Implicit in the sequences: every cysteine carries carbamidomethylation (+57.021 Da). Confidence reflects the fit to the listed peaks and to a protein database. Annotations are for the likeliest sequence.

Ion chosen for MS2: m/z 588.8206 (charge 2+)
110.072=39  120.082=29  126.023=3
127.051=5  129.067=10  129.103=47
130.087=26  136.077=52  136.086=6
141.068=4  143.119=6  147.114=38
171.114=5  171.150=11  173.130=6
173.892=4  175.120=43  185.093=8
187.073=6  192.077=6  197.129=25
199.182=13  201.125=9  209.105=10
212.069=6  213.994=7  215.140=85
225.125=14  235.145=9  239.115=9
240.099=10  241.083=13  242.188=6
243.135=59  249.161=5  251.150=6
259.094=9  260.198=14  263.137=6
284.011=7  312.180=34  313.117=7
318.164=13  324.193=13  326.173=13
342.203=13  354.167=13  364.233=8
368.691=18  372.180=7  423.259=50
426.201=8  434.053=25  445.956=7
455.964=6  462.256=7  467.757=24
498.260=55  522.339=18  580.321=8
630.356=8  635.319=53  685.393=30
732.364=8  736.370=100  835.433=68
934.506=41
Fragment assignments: 110.072: immonium H, 173.130: internal-VT-CO, 175.120: y1, 201.125: internal-VT, 215.140: a2, 225.125: b2-H2O, 239.115: internal-TH, 243.135: b2, 312.180: y2, 318.164: y4²⁺, 324.193: b3-H2O, 342.203: b3, 368.691: y5²⁺, 423.259: b4-H2O, 467.757: y7²⁺, 498.260: y3, 635.319: y4, 736.370: y5, 835.433: y6, 934.506: y7
Top candidate: EIVVTHWHR (almost certain)
Mods: none | Elemental formula: C54H81N17O13 | Calculated monoisotopic mass: 1175.6200 Da | Mass error: +5.7 ppm | Protein match: Endoribonuclease LACTB2 (LACTB2, Q53H82) | Species: Homo sapiens | Neutral mass: 1175.627 Da

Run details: The sample was prepared from Homo sapiens. Fragment ions were generated by HCD.